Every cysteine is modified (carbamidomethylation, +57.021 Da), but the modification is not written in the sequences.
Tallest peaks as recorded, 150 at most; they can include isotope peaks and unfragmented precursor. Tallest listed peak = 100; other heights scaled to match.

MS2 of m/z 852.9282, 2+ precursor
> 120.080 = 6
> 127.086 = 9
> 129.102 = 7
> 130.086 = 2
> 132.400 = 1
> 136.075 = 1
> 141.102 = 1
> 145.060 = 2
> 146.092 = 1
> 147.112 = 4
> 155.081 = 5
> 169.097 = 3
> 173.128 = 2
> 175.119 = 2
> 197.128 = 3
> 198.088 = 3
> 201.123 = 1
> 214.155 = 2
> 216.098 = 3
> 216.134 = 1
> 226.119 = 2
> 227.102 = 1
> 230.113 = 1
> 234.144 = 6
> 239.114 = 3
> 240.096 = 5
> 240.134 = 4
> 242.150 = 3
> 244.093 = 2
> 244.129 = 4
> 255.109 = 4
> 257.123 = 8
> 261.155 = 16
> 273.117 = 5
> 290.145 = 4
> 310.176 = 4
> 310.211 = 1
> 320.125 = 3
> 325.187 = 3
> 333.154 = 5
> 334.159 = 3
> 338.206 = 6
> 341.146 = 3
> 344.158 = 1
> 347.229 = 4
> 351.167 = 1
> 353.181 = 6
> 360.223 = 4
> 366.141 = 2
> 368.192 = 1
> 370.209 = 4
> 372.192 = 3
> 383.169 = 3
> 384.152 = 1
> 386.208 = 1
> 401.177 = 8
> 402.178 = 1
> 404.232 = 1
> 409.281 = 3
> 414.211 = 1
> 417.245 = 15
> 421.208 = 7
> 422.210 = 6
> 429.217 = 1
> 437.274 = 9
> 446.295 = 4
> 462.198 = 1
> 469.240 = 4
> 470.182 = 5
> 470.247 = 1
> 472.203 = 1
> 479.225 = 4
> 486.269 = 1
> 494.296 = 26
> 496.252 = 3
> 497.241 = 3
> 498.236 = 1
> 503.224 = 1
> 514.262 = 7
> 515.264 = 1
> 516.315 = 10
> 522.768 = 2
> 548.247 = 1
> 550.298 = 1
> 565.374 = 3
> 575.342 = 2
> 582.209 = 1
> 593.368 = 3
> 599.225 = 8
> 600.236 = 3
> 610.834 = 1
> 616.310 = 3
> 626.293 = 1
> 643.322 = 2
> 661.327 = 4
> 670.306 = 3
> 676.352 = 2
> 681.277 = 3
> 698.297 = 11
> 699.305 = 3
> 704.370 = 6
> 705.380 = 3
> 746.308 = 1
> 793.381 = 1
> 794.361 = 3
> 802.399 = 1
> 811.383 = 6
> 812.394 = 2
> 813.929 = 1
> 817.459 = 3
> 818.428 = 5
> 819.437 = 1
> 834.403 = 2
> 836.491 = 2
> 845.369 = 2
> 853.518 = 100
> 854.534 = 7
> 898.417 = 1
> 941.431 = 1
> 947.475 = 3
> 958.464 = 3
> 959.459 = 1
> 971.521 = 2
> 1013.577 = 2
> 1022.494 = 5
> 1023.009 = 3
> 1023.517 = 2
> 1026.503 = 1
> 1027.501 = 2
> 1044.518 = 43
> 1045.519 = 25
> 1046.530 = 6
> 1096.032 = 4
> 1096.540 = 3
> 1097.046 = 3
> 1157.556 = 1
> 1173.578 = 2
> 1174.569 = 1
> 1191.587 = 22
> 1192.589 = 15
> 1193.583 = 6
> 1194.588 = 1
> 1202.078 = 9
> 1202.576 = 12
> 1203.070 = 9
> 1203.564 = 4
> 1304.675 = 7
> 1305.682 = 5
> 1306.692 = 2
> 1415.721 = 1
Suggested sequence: GSQQLFPENEEVISK
Conf.: 0.99
Elemental formula: C74H117N19O27
Theoretical neutral mass: 1703.8366 Da
Explained intensity: 37%
Assigned peaks:
  120.080 imm(F)
  129.102 y1-H2O
  130.086 y1-NH3
  145.060 b2
  147.112 y1
  216.134 y2-H2O
  234.144 y2
  255.109 b3-H2O
  273.117 b3
  341.146 int(PEN)
  344.158 int(SQQ)
  347.229 y3
  370.209 int(QQL)
  383.169 b4-H2O
  384.152 b4-NH3
  401.177 b4
  402.178 b4 13C
  446.295 y4
  472.203 int(NEEV)
  486.269 a5
  496.252 b5-H2O
  497.241 b5-NH3
  514.262 b5
  515.264 b5 13C
  522.768 y9++
  575.342 y5
  599.225 int(PENEE)
  643.322 b6-H2O
  661.327 b6
  698.297 int(PENEEV)
  699.305 int(PENEEV) 13C
  704.370 y6
  705.380 y6 13C
  818.428 y7
  819.437 y7 13C
  947.475 y8
  1026.503 y9-H2O
  1027.501 y9-NH3
  1044.518 y9
  1045.519 y9 13C
  1046.530 y9 13C2
  1173.578 y10-H2O
  1191.587 y10
  1192.589 y10 13C
  1193.583 y10 13C2
  1194.588 y10 13C3
  1304.675 y11
  1305.682 y11 13C
  1306.692 y11 13C2
  1415.721 y12-NH3

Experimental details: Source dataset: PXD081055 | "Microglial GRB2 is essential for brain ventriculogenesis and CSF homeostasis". Derived from Mus musculus. Sample details: material: whole brain; genotype: wild type (Grb2 fl/fl control). Enzymatic digestion was performed using trypsin. These are HCD spectra acquired on Q Exactive Plus.